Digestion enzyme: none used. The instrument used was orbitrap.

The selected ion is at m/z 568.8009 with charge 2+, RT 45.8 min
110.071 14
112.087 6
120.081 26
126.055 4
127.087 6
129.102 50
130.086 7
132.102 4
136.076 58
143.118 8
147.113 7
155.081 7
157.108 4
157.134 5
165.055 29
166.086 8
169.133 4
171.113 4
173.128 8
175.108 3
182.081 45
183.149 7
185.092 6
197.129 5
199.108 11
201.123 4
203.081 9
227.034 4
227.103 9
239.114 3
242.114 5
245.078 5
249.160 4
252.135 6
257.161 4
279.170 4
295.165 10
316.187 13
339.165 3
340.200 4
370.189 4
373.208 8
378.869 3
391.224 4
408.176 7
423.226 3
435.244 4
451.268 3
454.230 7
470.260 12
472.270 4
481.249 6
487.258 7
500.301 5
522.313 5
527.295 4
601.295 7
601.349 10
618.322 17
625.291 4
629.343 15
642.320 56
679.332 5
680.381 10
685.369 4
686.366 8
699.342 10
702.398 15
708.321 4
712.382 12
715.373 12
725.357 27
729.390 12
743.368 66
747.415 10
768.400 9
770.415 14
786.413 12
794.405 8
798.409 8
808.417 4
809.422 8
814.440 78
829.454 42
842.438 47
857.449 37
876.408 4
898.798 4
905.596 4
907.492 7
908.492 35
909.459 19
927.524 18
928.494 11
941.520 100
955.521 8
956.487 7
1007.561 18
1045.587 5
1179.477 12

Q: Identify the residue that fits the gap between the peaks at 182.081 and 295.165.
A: The gap amounts to 113.084; the matching residue is leucine or isoleucine (L/I) at residue mass 113.084.

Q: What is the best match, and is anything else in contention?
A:
1. RQIEDTVLY (99%)

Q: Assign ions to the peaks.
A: y1 at 182.081, y2 at 295.165, b4 at 527.295, b5 at 642.320, b6 at 743.368, b7 at 842.438, b8 at 955.521, b5-NH3 at 625.291, b6-H2O at 725.357, a6 at 715.373, a7 at 814.440, a8 at 927.524, imm(R-NH3) at 112.087, imm(Y) at 136.076
Probably co-isolated: RVMLETPEY [z=2] - y3 at 408.176, b4 at 500.301, b5 at 629.343, b8 at 956.487